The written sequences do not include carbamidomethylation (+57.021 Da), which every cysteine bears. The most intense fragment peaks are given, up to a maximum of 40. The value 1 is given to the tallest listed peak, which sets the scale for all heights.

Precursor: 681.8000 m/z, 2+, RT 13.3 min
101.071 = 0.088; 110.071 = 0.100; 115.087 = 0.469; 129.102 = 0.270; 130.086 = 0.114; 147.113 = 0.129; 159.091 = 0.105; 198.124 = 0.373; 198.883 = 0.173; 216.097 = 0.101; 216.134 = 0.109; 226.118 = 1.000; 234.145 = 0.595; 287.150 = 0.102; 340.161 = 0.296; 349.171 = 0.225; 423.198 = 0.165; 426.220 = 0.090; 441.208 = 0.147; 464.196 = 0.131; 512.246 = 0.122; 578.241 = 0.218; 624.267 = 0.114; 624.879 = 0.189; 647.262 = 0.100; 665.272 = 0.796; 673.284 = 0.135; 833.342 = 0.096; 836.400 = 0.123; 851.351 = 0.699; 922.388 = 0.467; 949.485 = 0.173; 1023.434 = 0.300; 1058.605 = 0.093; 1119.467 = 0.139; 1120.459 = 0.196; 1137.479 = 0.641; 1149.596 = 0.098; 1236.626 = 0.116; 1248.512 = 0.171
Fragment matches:
- 101.071: Q immonium
- 129.102: y1-18
- 130.086: y1-17
- 147.113: y1
- 159.091: W immonium
- 198.124: a2
- 216.097: internal NT
- 216.134: y2-18
- 226.118: b2
- 234.145: y2
- 340.161: b3
- 349.171: y3
- 423.198: b4-18
- 441.208: b4
- 464.196: y4
- 512.246: b5
- 578.241: y5
- 624.267: y11-18^2
- 647.262: y6-18
- 665.272: y6
- 673.284: precursor-17^2
- 833.342: y7-18
- 851.351: y7
- 922.388: y8
- 1023.434: y9
- 1119.467: y10-18
- 1120.459: y10-17
- 1137.479: y10
- 1248.512: y11-17
Candidate sequences: {"PQNTAWSNDDSK": "99%"}
PTMs: none; Formula: C56H83N17O23; Calculated monoisotopic mass: 1361.5848 Da; Bond coverage: 10 of 11; Source protein: PIN2/TERF1-interacting telomerase inhibitor 1 (PINX1, Q96BK5); Position in protein: 17-28; Measured neutral mass: 1361.585 Da

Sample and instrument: Taxonomy: Homo sapiens. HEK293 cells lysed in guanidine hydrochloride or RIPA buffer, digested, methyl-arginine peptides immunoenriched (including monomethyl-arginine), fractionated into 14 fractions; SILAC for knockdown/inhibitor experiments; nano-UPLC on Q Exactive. The sample: strain: HEK293; material: cells; extract: total proteome; method: SILAC labelling; fraction: 08. Precursor fragmentation: HCD.